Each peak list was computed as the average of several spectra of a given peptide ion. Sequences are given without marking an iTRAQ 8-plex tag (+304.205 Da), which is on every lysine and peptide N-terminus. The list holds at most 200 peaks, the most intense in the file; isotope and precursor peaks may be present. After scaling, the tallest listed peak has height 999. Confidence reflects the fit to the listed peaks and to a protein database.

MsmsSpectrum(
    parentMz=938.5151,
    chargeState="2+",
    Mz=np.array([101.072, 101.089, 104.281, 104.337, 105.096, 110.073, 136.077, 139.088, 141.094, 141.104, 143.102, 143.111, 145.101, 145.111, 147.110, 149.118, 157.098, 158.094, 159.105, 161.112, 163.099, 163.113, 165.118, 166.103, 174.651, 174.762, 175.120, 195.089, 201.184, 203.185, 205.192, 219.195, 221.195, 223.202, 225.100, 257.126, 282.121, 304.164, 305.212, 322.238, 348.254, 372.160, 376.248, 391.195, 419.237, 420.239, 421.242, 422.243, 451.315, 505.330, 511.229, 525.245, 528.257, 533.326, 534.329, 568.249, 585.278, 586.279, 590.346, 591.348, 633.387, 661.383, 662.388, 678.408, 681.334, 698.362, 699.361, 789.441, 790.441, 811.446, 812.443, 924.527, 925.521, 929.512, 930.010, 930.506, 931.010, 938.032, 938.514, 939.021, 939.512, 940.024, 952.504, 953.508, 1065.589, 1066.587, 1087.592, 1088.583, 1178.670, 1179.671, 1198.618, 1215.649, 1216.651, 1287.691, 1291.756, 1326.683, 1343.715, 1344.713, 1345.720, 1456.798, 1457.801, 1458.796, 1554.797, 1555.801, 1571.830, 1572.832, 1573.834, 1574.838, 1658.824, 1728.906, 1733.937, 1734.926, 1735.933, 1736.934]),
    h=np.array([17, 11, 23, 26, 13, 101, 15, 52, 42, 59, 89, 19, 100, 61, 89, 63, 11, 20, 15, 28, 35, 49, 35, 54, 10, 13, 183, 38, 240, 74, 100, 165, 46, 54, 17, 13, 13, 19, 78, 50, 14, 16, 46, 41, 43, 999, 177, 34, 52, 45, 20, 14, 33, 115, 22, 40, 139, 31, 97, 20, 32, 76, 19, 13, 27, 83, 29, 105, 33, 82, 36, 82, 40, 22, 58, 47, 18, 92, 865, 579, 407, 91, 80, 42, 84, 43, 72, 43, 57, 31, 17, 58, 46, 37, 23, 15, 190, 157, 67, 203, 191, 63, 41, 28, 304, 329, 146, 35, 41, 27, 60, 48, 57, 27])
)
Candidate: DIGAQYIIIGHSER
Chance of being right: 99%
Modified residues: only the fixed ones
Calculated monoisotopic mass: 1875.0157 Da
Matched intensity: 68%
Bonds covered: 13 of 13
Taxon: Escherichia coli
Residues whose order the peaks leave open: none
Peak assignments: 101.072 = Imm-Q, 110.073 = Imm-H, 136.077 = Imm-Y, 158.094 = y(1)-NH3, 175.120 = y(1), 195.089 = int. GH, 225.100 = int. HS, 257.126 = int. GAQ, 282.121 = int. GHS, 304.164 = y(2), 305.212 = tag ion, 391.195 = y(3), 420.239 = b(1), 421.242 = b(1) M+1, 422.243 = b(1) M+2, 505.330 = a(2), 511.229 = y(4)-NH3, 528.257 = y(4), 533.326 = b(2), 534.329 = b(2) M+1, 568.249 = y(5)-NH3, 585.278 = y(5), 586.279 = y(5) M+1, 590.346 = b(3), 591.348 = b(3) M+1, 633.387 = a(4), 661.383 = b(4), 662.388 = b(4) M+1, 681.334 = y(6)-NH3, 698.362 = y(6), 699.361 = y(6) M+1, 789.441 = b(5), 790.441 = b(5) M+1, 811.446 = y(7), 812.443 = y(7) M+1, 924.527 = y(8), 925.521 = y(8) M+1, 929.512 = p-H2O++, 930.010 = p-NH3++, 930.506 = p-NH3++ M+1, 931.010 = p-NH3++ M+2, 938.514 = p++, 939.021 = p++ M+1, 939.512 = p++ M+2, 940.024 = p++ M+3, 952.504 = b(6), 953.508 = b(6) M+1, 1065.589 = b(7), 1066.587 = b(7) M+1, 1087.592 = y(9), 1088.583 = y(9) M+1, 1178.670 = b(8), 1179.671 = b(8) M+1, 1198.618 = y(10)-NH3, 1215.649 = y(10), 1216.651 = y(10) M+1, 1291.756 = b(9), 1326.683 = y(12)-NH3, 1343.715 = y(12), 1344.713 = y(12) M+1, 1345.720 = y(12) M+2, 1456.798 = y(13), 1457.801 = y(13) M+1, 1458.796 = y(13) M+2

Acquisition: The sample was obtained from Escherichia coli. The method of fragmentation was HCD.